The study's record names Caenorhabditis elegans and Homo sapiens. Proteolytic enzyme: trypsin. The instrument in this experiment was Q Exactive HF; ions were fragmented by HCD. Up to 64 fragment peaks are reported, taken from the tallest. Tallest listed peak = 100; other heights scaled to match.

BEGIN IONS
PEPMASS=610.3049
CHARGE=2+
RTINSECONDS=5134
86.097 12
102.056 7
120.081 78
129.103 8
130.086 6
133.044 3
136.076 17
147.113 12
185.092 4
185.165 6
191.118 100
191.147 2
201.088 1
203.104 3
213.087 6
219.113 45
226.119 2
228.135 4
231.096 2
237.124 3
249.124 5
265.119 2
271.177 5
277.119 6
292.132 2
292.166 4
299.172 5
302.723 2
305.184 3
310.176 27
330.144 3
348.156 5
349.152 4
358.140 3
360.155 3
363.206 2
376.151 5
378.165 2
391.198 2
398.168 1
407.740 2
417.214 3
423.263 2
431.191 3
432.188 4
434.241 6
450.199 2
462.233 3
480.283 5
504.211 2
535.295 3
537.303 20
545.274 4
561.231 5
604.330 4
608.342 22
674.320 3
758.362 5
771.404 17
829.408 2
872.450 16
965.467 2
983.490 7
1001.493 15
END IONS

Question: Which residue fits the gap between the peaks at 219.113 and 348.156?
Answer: Gap of 129.043 observed, consistent with residue mass 129.043 for glutamate (E).

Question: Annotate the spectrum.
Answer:
- 147.113: y1 +K
- 310.176: y2 +Y
- 423.263: y3 +I
- 480.283: y4 +G
- 537.303: y5 +G
- 608.342: y6 +A
- 771.404: y7 +Y
- 872.450: y8 +T
- 1001.493: y9 +E
- 219.113: b2 +AF
- 348.156: b3 +E
- 129.103: y1-18
- 130.086: y1-17
- 292.166: y2-18
- 983.490: y9-18
- 330.144: b3-18
- 431.191: b4-18
- 191.118: a2
- 203.104: ET-28 internal
- 213.087: ET-18 internal
- 228.135: GGI internal
- 231.096: ET internal
- 237.124: TY-28 internal
- 249.124: FE-28 internal
- 265.119: TY internal
- 277.119: FE internal
- 292.132: YAG internal
- 299.172: AGGI internal
- 349.152: YAGG internal
- 360.155: FET-18 internal
- 378.165: FET internal
- 391.198: GGIY internal
- 86.097: immonium L/I
- 102.056: immonium E
- 120.081: immonium F
- 136.076: immonium Y

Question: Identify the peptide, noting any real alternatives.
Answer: AFETYAGGIYK (very strong, 99%)

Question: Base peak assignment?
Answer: The ion at m/z 191.118 is a2, corresponding to the first 2 residues (AF), charge 1+, minus CO.

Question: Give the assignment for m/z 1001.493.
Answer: The ion y9 gives the peak at m/z 1001.493; it corresponds to the last 9 residues (ETYAGGIYK), charge 1+.

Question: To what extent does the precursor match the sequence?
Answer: +2.6 ppm, based on a calculated m/z of 610.3033.